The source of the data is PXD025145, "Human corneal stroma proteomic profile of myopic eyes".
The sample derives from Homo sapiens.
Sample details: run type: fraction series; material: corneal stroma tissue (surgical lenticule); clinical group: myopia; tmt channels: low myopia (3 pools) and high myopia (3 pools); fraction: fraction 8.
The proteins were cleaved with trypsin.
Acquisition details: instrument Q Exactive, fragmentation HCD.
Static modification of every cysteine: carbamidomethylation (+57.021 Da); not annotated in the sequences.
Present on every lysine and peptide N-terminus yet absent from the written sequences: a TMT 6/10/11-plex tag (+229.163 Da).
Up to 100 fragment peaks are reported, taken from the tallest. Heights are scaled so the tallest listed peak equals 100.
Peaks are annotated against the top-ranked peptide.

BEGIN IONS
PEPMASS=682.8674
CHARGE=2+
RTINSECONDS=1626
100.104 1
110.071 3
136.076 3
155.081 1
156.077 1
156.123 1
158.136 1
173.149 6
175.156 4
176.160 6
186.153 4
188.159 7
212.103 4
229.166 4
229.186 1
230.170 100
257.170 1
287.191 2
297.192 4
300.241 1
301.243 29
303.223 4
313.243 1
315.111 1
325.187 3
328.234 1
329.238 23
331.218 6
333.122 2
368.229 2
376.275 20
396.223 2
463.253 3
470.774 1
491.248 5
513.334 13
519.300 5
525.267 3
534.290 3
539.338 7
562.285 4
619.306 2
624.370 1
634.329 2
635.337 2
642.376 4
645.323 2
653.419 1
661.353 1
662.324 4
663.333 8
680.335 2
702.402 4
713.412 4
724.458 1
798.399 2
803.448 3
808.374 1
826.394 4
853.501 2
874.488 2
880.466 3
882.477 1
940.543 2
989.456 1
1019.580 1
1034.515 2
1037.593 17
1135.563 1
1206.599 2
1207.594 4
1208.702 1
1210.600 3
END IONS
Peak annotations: 376.275 [y_1], 539.338 [y_2], 702.402 [y_3], 803.448 [y_4], 874.488 [y_5], 1034.515 [y_6], 331.218 [b_1], 491.248 [b_2], 562.285 [b_3], 663.333 [b_4], 826.394 [b_5], 989.456 [b_6], 645.323 [b_4-H2O], 303.223 [a_1], 463.253 [a_2], 534.290 [a_3], 635.337 [a_4], 798.399 [a_5], 315.111 [int CAT-H2O], 333.122 [int CAT], 136.076 [imm(Y)], 230.170 [tag ion]
Call: TCATYYK
Confidence: near certain, 99%
Mods: only the fixed ones
Molecular formula: C56[13C]8H99N11[15N]2O17S
Theoretical neutral mass: 1363.7212 Da
Precursor error: -0.7 ppm
Cleavages seen: 6 of 6
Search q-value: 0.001
Protein match: Complement factor H (CFH, P08603)
Termini: one end was not made by the enzyme
Stretches of unproven order: none